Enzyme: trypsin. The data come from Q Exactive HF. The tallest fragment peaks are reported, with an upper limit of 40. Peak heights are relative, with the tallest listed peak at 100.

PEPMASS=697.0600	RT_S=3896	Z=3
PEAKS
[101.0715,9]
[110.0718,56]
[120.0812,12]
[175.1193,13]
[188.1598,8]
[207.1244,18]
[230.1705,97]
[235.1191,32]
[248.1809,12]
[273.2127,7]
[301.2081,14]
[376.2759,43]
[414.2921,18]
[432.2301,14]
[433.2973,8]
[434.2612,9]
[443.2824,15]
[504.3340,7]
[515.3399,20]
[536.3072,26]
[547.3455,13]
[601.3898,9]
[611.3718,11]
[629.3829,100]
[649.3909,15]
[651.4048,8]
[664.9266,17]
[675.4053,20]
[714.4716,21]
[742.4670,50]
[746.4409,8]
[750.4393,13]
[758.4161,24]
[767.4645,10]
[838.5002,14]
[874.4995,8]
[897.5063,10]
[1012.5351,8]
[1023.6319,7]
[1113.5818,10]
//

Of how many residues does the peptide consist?
Residues: 14.

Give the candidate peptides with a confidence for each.
(tmt)-ALTNLPHTDFTLC(cam)K(tmt) - 99%

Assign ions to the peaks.
imm(H) = 110.07, imm(F) = 120.08, internal-PH-CO = 207.12, intact tag = 230.17, internal-PH = 235.12, a1 = 273.21, b1 = 301.21, y1 = 376.28, b2 = 414.29, b3 = 515.34, y2 = 536.31, a4 = 601.39, b4-H2O = 611.37, b4 = 629.38, y3 = 649.39, a5 = 714.47, b5 = 742.47, y4 = 750.44, y5 = 897.51, y6 = 1012.54, y7 = 1113.58

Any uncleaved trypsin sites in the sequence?
No, none.

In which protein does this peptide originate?
Eukaryotic translation initiation factor 3 subunit K (Eif3k, Q9DBZ5), residues 73 to 86.

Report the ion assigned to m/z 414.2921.
The peak at m/z 414.2921 is b2: the first 2 residues (AL), charge 1+.

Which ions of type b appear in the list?
b1, b2, b3, b4 and b5.